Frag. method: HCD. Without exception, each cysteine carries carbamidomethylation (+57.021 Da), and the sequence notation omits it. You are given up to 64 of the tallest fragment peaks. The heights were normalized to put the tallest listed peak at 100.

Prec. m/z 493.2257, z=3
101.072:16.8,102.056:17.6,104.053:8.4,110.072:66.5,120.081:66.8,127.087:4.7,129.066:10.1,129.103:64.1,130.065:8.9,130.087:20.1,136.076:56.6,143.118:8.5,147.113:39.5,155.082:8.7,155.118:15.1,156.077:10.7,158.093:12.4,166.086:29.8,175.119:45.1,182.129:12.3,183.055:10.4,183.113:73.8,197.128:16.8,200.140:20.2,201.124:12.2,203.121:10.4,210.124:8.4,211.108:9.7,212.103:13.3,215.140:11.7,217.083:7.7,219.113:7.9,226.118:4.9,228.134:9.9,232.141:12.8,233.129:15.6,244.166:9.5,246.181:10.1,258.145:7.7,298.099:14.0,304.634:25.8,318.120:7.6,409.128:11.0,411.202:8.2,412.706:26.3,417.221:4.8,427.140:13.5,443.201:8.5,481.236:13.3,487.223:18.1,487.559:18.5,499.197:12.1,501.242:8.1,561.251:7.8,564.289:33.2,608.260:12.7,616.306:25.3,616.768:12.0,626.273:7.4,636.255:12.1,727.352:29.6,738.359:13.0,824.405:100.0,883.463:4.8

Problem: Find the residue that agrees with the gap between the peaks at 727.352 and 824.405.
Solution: gap=97.053; residue=proline (P); residue mass=97.053

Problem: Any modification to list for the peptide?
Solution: None.

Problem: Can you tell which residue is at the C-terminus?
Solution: Residue: arginine (R).

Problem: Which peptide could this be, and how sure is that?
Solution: QVECHPYFNQR
Est. probability: 0.99
Competing matches: none close

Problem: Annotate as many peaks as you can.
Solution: 175.119 is y1, 417.221 is y3, 564.289 is y4, 727.352 is y5, 824.405 is y6, 412.706 is y6^2, 481.236 is y7^2, 561.251 is y8^2, 228.134 is b2, 158.093 is y1-17, 616.768 is y9-18^2, 210.124 is b2-18, 211.108 is b2-17, 499.197 is b4-18, 636.255 is b5-18, 101.072 is a1, 200.140 is a2, 487.223 is parent-18^3, 298.099 is internal CH, 409.128 is internal ECH-18, 427.140 is internal ECH, 102.056 is E immonium, 110.072 is H immonium, 120.081 is F immonium, 136.076 is Y immonium, 487.559 is parent-18^3+i

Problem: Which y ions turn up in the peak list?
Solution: y1, y3, y4, y5, y6, y7 and y8.

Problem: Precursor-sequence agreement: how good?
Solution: The calculated m/z equals 493.2262; accordingly, the error equals -1.1 ppm.